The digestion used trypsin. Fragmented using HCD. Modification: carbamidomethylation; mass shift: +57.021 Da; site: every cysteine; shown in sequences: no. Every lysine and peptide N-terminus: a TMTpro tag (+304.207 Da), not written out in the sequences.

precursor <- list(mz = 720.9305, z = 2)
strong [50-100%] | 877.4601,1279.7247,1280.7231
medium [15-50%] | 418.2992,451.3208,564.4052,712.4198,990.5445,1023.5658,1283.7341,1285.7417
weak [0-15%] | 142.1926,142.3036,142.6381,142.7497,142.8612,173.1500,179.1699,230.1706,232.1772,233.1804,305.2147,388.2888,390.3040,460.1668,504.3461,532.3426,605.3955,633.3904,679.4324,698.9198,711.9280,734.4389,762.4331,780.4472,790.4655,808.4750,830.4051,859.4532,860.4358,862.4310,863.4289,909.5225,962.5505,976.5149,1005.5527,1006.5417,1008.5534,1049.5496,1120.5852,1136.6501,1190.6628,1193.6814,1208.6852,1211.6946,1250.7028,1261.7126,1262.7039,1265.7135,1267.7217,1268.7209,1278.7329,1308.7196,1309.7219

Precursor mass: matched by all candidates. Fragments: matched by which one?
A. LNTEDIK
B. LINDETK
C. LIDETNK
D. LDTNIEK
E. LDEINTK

A, namely LNTEDIK.

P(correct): 0.99
Marked peaks:
tag ion: 305.2147
a1: 390.3040
b1: 418.2992
y1: 451.3208
int. NTED: 460.1668
a2: 504.3461
b2: 532.3426
y2: 564.4052
a3: 605.3955
b3: 633.3904
y3: 679.4324
precursor-18^2: 711.9280
precursor-17^2: 712.4198
a4: 734.4389
b4: 762.4331
y4-18: 790.4655
y4: 808.4750
b5-18: 859.4532
b5-17: 860.4358
b5: 877.4601
y5: 909.5225
a6: 962.5505
b6: 990.5445
y6-18: 1005.5527
y6-17: 1006.5417
y6: 1023.5658